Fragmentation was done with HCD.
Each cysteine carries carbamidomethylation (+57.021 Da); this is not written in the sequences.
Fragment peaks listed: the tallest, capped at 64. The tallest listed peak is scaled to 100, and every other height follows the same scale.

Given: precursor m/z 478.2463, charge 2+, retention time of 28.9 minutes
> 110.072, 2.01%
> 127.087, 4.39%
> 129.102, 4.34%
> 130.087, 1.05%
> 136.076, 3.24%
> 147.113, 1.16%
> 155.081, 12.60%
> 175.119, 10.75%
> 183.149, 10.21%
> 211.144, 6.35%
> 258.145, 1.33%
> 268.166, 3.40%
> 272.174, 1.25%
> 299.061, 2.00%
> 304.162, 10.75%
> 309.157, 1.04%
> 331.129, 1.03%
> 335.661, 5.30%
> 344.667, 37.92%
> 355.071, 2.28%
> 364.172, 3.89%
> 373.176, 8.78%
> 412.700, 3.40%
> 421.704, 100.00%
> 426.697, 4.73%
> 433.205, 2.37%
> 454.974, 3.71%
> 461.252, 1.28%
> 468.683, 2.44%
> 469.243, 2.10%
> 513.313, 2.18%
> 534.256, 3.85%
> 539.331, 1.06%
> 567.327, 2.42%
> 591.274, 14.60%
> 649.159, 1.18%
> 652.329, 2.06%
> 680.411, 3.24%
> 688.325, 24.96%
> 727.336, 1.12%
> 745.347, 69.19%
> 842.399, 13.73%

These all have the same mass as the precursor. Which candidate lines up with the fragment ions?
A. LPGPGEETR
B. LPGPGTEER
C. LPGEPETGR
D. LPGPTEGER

LPGPGTEER, candidate B.

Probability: 0.99
Peak assignments:
- y1, 175.119
- y2, 304.162
- y3, 433.205
- y4, 534.256
- y5, 591.274
- y6, 688.325
- y6^2, 344.667
- y7, 745.347
- y7^2, 373.176
- y8, 842.399
- y8^2, 421.704
- b2, 211.144
- b3, 268.166
- b7, 652.329
- y6-H2O^2, 335.661
- y7-H2O, 727.336
- y7-H2O^2, 364.172
- y8-H2O^2, 412.700
- a2, 183.149
- prec-H2O^2, 469.243
- internal PG-CO, 127.087
- internal PG, 155.081
- internal PGPG, 309.157